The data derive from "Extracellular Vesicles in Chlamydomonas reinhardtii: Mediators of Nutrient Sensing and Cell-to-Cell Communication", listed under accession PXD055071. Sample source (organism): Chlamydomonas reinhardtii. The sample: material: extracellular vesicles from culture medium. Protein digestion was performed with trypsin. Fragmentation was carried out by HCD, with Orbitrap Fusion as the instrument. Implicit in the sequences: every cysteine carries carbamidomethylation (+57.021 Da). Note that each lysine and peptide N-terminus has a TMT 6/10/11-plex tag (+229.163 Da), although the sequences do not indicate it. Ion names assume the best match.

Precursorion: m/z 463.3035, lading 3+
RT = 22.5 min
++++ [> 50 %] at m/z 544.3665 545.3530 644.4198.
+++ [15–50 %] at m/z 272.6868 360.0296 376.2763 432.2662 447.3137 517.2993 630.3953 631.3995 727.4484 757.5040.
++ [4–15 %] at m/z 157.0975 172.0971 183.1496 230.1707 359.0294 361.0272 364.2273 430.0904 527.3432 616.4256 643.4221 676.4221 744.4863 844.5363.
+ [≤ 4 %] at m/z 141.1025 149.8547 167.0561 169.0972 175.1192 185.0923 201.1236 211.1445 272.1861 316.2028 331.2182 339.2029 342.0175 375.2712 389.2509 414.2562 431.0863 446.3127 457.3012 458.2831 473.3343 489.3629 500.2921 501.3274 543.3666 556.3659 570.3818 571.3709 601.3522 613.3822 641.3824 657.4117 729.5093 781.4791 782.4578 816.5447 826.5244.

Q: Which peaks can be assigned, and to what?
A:
m/z 644.4198: b4+
m/z 545.3530: b3+
m/z 544.3665: y3+
m/z 447.3137: y2+
m/z 272.6868: y3++
m/z 376.2763: y1+
m/z 757.5040: b5+
m/z 631.3995: y4+
m/z 432.2662: b2+
m/z 230.1707: tag ion
m/z 616.4256: a4+
m/z 844.5363: b6+
m/z 157.0975: internal SP-CO
m/z 527.3432: b3-H2O+
m/z 744.4863: y5+
m/z 316.2028: y4++
m/z 826.5244: b6-H2O+
m/z 141.1025: internal PA-CO
m/z 331.2182: b1+
m/z 185.0923: internal SP
m/z 201.1236: internal LS
m/z 457.3012: parent-H2O+++
m/z 169.0972: internal PA
m/z 613.3822: y4-H2O+
m/z 816.5447: a6+
m/z 414.2562: b2-H2O+
m/z 729.5093: a5+

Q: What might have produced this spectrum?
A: TTLVLSPAK
Estimated probability: 99%

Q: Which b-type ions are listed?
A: b1, b2, b3, b4, b5 and b6.